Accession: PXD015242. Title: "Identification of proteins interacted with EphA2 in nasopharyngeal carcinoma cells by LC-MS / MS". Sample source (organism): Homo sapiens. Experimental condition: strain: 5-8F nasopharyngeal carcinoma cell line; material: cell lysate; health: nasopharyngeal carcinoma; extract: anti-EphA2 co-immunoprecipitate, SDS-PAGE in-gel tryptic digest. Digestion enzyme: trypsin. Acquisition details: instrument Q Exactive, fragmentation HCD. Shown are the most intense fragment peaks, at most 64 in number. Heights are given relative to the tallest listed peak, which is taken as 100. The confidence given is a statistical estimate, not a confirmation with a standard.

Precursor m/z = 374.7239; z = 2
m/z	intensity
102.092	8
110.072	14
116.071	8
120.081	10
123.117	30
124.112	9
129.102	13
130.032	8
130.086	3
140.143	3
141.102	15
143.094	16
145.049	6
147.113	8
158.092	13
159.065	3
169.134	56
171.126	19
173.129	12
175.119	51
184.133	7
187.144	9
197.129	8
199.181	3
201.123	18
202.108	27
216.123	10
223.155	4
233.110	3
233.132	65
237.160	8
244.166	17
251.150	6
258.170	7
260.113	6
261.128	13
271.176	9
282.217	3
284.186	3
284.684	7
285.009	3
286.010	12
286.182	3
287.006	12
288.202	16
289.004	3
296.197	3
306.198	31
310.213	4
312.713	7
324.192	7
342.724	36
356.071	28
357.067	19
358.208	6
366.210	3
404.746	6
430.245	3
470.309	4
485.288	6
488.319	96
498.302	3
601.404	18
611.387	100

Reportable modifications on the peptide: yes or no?
Yes. On the peptide: oxidation on M1.

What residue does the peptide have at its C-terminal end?
That is lysine (K).

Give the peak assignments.
147.113 y1, 488.319 y5, 601.404 y6, 261.128 b2, 129.102 y1-H2O, 130.086 y1-NH3, 201.123 y2-NH3, 271.176 y3-H2O, 197.129 b2-CH4SO, 233.132 a2, 342.724 precursor-CH4SO(2+), 366.210 precursor-NH3(2+)

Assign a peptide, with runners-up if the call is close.
M(ox)LKAAAK
Confidence in the match: probable

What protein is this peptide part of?
BBSome-interacting protein 1 (BBIP1, A8MTZ0), residues 1 to 7.

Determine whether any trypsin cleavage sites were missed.
Cleavage was missed after K3, for a total of 1.

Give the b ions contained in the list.
b2.

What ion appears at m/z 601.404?
For m/z 601.404, the assignment is y6: the last 6 residues (LKAAAK), charge 1+.